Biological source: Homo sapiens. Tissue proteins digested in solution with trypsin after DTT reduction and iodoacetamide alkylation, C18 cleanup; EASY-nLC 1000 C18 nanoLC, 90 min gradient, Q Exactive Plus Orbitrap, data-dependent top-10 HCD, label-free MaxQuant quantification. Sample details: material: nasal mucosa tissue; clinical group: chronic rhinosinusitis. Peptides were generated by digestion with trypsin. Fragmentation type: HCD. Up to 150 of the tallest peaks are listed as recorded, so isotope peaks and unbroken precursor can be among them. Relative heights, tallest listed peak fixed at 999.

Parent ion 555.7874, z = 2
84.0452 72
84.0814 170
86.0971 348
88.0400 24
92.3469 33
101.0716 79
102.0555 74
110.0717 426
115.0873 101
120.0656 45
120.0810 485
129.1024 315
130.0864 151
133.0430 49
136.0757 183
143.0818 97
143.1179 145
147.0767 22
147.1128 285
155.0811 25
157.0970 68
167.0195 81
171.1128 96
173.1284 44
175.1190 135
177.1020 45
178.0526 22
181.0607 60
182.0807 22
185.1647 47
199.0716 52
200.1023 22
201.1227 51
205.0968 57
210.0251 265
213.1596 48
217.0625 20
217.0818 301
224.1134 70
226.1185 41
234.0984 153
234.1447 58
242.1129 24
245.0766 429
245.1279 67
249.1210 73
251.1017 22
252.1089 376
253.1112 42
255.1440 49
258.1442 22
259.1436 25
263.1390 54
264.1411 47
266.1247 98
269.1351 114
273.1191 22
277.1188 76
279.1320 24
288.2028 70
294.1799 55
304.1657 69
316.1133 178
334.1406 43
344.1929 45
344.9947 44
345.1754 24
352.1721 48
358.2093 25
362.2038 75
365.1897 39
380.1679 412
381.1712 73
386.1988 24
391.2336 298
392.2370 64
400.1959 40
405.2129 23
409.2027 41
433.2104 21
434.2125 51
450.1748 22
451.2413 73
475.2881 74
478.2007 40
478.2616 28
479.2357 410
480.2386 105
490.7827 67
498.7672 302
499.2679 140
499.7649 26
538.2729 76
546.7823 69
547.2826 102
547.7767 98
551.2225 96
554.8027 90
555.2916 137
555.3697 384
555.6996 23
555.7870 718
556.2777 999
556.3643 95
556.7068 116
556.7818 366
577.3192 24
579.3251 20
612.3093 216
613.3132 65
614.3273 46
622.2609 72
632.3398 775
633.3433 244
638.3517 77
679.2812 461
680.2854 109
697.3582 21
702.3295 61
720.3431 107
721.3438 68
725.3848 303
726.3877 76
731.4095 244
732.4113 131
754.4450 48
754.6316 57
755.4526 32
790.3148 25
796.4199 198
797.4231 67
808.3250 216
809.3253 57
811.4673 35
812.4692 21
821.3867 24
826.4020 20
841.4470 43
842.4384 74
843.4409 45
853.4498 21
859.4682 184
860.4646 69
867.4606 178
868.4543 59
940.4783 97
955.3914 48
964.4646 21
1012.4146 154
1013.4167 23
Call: GGHQVPGSPFK (0.99)
Calculated mass: 1109.5618 Da | Bonds covered: 8 of 10 | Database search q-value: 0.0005 | Protein match: Filamin-A (FLNA, P21333) | Measured neutral mass: 1109.560 Da
Fragment ions:
- Imm-Q-17, 84.0452
- Imm-K-17, 84.0814
- Imm-Q, 101.0716
- Imm-H, 110.0717
- Imm-F, 120.0810
- y(1)-18, 129.1024
- y(1)-17, 130.0864
- y(1), 147.1128
- internal PG, 155.0811
- a(3), 224.1134
- b(3)-18, 234.0984
- internal PGS, 242.1129
- internal PF, 245.1279
- b(3), 252.1089
- b(3) isotope, 253.1112
- y(5)-18^2+, 259.1436
- internal HQ, 266.1247
- y(2), 294.1799
- a(4), 352.1721
- b(4), 380.1679
- b(4) isotope, 381.1712
- y(3), 391.2336
- y(3) isotope, 392.2370
- b(9)-18^2+, 400.1959
- b(9)^2+, 409.2027
- a(5), 451.2413
- y(4), 478.2616
- b(5), 479.2357
- b(5) isotope, 480.2386
- y(9)^2+, 498.7672
- y(9)^2+ isotope, 499.2679
- y(9)^2+ 2nd isotope, 499.7649
- precursor-18^2+, 546.7823
- precursor^2+, 555.7870
- y(6)-18, 614.3273
- y(6), 632.3398
- y(6) isotope, 633.3433
- b(8)-18, 702.3295
- b(8), 720.3431
- b(8) isotope, 721.3438
- y(7), 731.4095
- y(7) isotope, 732.4113
- y(8)-17, 842.4384
- y(8)-17 isotope, 843.4409
- y(8), 859.4682
- y(8) isotope, 860.4646
- b(10), 964.4646